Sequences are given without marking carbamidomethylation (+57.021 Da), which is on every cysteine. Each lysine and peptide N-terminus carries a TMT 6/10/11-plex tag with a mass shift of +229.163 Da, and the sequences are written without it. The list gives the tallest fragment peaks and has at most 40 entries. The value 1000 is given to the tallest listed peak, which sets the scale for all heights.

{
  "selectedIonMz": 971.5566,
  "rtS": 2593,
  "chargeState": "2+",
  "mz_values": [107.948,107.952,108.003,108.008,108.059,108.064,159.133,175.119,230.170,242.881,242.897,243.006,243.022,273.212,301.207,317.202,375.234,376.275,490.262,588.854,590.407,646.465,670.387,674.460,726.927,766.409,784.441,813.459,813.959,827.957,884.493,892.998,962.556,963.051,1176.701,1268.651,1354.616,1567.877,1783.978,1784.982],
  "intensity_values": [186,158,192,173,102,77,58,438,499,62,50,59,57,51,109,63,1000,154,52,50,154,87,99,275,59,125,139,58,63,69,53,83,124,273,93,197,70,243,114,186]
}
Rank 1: SKPIYEYIDSLR
Reliability: 99%
Competing matches: -
Modified residues: only the fixed ones; Molecular formula: C84[13C]8H146N18[15N]2O25; Theoretical neutral mass: 1941.0977 Da; Precursor error: +0.5 ppm; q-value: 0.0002
Fragment assignments: [(175.119, "y(1)"), (375.234, "y(3)"), (490.262, "y(4)"), (766.409, "y(6)"), (1268.651, "y(10)"), (813.459, "y(11)++"), (317.202, "b(1)"), (674.460, "b(2)"), (1176.701, "b(6)"), (588.854, "b(6)++"), (670.387, "b(7)++"), (726.927, "b(8)++"), (1567.877, "b(9)"), (784.441, "b(9)++"), (827.957, "b(10)++"), (884.493, "b(11)++"), (646.465, "a(2)"), (962.556, "precursor-H2O++"), (963.051, "precursor-NH3++"), (230.170, "whole tag"), (813.959, "y(11)++ iso1")]

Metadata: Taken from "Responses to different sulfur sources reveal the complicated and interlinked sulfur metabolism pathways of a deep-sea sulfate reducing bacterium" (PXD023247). The sample was prepared from Oceanidesulfovibrio marinus. Experimental condition: run type: fraction series; strain: CS1; material: cells. Digestion: trypsin. Instrument = Q Exactive Plus; fragmentation = HCD.